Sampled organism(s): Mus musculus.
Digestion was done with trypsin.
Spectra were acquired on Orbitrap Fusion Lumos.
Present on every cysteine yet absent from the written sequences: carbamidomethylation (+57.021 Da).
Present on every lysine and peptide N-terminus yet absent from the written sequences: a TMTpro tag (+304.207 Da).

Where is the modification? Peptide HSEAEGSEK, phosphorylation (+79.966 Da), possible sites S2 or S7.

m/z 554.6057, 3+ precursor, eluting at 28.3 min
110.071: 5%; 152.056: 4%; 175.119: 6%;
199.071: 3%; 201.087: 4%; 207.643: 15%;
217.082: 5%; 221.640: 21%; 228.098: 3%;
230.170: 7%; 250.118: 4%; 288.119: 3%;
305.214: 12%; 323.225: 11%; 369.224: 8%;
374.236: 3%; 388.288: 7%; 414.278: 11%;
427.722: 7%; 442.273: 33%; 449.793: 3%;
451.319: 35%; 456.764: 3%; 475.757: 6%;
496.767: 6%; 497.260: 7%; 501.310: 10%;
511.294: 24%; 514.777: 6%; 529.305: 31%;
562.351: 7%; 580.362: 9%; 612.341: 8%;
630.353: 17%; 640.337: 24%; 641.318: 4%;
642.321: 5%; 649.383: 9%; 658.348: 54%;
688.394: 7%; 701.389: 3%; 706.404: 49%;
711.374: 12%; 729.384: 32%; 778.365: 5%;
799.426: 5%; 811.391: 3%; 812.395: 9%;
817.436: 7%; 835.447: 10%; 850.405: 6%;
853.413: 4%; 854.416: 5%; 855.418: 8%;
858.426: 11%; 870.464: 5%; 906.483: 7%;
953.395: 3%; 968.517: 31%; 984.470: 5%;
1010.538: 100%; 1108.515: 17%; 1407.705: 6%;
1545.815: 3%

Localization to S7 is in line with b2 at 529.305, b3 at 658.348 and b4 at 729.384; localization to S2 is not. Assigned site S7: HSEAEGS(+79.97)EK.

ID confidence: near certain
Fragment assignments: Imm-H 110.07; int. SE-H2O 199.07; int. EA 201.09; int. SE 217.08; b1++ 221.64; int. SEA 288.12; intact tag 305.21; a1 414.28; b1 442.27; y1 451.32; a2 501.31; b2-H2O 511.29; b2 529.31; y2-H2O 562.35; y2 580.36; a3 630.35; b3-H2O 640.34; y3-H3PO4 649.38; b3 658.35; a4 701.39; y4-H3PO4 706.40; b4-H2O 711.37; b4 729.38; y5-H3PO4 835.45; b5 858.43; y6-H3PO4 906.48; b7-H3PO4 984.47